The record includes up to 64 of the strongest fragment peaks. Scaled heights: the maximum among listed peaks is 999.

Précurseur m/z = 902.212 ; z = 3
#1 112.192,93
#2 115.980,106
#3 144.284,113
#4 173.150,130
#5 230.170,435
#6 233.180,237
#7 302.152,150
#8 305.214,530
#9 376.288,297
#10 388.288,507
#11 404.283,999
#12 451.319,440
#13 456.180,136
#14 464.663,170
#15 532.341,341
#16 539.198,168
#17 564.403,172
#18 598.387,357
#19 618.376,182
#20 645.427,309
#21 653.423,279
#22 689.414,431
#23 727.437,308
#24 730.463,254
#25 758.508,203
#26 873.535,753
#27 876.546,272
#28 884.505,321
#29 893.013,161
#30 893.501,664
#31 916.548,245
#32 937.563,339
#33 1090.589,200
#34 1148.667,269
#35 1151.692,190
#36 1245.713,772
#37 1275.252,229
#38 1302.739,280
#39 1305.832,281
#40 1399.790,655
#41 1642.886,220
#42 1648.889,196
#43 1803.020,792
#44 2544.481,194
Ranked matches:
1. (+304.21)-VQILDK(+304.21)PGPPGGPIEFK(+304.21), 99%
Modifications: a TMTpro tag on the N-terminus, a TMTpro tag on K6 and a TMTpro tag on K17
Theoretical neutral mass: 2703.6145 Da
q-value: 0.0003
Stretches of unproven order: P10-G12, P13-I14
Assignments:
305.214	tag ion
376.288	a1
404.283	b1
451.319	y1
532.341	b2
598.387	y2
645.427	b3
653.423	b6++
727.437	y3
730.463	b8++
758.508	b4
873.535	b5
916.548	y12++
937.563	y5
1148.667	y8
1245.713	y9
1302.739	y10
1305.832	b6
1399.790	y11

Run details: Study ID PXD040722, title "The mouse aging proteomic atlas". This one is from Mus musculus. Sample conditions: strain: C57BL/6J; genotype: wild type; mixed in run: ages 6, 15, 24 and 30 months. Digestion was done with trypsin. Recorded on Orbitrap Fusion Lumos.